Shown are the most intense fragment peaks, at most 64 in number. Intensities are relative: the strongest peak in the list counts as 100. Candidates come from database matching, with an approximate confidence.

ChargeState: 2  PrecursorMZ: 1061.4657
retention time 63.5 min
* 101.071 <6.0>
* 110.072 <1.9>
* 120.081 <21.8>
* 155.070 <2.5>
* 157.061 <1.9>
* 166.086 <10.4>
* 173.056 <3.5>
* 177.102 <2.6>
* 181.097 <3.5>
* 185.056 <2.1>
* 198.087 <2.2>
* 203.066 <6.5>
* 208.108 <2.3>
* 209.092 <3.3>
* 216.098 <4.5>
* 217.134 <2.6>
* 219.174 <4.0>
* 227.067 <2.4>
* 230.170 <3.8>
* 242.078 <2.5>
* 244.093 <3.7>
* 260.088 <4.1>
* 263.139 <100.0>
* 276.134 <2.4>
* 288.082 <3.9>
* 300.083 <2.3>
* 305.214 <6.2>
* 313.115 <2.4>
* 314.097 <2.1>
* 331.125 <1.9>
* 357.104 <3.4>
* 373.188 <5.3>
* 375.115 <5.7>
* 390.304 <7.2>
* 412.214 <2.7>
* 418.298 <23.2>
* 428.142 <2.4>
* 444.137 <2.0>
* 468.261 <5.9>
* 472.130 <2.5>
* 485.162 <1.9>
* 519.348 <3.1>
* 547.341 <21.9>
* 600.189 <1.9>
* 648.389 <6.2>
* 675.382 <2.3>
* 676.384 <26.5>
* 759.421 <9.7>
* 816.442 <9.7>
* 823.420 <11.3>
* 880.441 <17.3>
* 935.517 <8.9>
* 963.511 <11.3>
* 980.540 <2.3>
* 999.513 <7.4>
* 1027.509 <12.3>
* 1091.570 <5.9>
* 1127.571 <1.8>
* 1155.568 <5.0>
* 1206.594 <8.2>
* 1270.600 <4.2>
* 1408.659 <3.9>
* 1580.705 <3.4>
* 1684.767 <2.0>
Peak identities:
m/z 166.086: y1 +F
m/z 263.139: y2 +P
m/z 418.298: b1 +[+304.2071]-L
m/z 547.341: b2 +E
m/z 676.384: b3 +E
m/z 823.420: b4 +M[+15.9949]
m/z 880.441: b5 +G
m/z 1027.509: b6 +F
m/z 1155.568: b7 +Q
m/z 1270.600: b8 +D
m/z 373.188: y3-H2O
m/z 759.421: b4-CH4SO
m/z 816.442: b5-CH4SO
m/z 963.511: b6-CH4SO
m/z 1091.570: b7-CH4SO
m/z 1206.594: b8-CH4SO
m/z 1408.659: b10-CH4SO
m/z 1580.705: b12-CH4SO
m/z 390.304: a1
m/z 519.348: a2
m/z 648.389: a3
m/z 999.513: a6
m/z 1127.571: a7
m/z 173.056: internal DG
m/z 185.056: internal DS-H2O
m/z 198.087: internal SQ-H2O
m/z 203.066: internal DS
m/z 216.098: internal SQ
m/z 242.078: internal SDG-H2O
m/z 244.093: internal QD
m/z 260.088: internal SDG
m/z 276.134: internal FQ
m/z 288.082: internal DGD
m/z 313.115: internal QDS-H2O
m/z 331.125: internal QDS
m/z 375.115: internal DSDG
m/z 101.071: Imm-Q
m/z 120.081: Imm-F
m/z 305.214: intact tag
Proposed sequence: [+304.2071]-LEEM[+15.9949]GFQDSDGDSQPF
Probability correct: 99%
Mods: a TMTpro tag on the N-terminus and oxidation on M4 | Calculated monoisotopic mass: 2120.9169 Da | Precursor mass error: -0.0 ppm | Explained intensity: 84% | Protein match: Septin-8 (SEPTIN8, Q92599) | Protein positions: 305-320 | Species: Homo sapiens | Observed mass: 2120.917 Da | Peptide ends: one end was not made by the enzyme | Stretches of unproven order: S9-Q14

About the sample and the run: In terms of species, the sample is from Homo sapiens. Sample details: strain: PC3; fraction: 17. enzyme=trypsin. Instrument = Q Exactive; fragmentation = HCD.